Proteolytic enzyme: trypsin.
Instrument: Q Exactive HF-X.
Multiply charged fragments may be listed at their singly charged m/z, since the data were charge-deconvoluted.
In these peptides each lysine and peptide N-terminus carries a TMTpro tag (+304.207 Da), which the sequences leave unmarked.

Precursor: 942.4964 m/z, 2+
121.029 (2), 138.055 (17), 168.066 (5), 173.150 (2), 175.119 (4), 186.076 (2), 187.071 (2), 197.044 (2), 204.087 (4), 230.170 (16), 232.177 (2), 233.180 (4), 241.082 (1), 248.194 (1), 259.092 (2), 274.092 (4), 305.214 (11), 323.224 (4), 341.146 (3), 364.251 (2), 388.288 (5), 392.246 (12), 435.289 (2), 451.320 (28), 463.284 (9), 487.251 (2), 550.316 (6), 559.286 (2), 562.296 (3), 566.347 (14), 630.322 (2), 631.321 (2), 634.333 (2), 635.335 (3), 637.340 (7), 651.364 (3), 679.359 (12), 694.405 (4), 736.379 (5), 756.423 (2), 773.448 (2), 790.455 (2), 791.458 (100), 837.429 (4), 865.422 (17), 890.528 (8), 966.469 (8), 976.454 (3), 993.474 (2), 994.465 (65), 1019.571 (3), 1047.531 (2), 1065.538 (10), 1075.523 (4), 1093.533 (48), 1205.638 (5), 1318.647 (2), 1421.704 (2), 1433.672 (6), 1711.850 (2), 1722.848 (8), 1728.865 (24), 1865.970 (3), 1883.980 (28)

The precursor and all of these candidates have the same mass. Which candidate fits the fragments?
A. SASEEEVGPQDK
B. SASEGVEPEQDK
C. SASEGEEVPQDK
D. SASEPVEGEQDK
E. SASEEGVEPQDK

C - SASEGEEVPQDK.

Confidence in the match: 0.99
Identified fragments: internal-EG at 187.071; internal-EE-H2O at 241.082; internal-EE at 259.092; intact tag at 305.214; internal-PQD at 341.146; a1 at 364.251; b1 at 392.246; a2 at 435.289; y1 at 451.320; b2 at 463.284; b3 at 550.316; y2 at 566.347; a4 at 651.364; b4 at 679.359; y3 at 694.405; b5 at 736.379; y4-H2O at 773.448; y4 at 791.458; a6 at 837.429; b6 at 865.422; y5 at 890.528; a7 at 966.469; b7-H2O at 976.454; b7 at 994.465; y6 at 1019.571; a8 at 1065.538; b8-H2O at 1075.523; b8 at 1093.533; y8 at 1205.638; b10 at 1318.647; y10 at 1421.704; b11 at 1433.672; p at 1883.980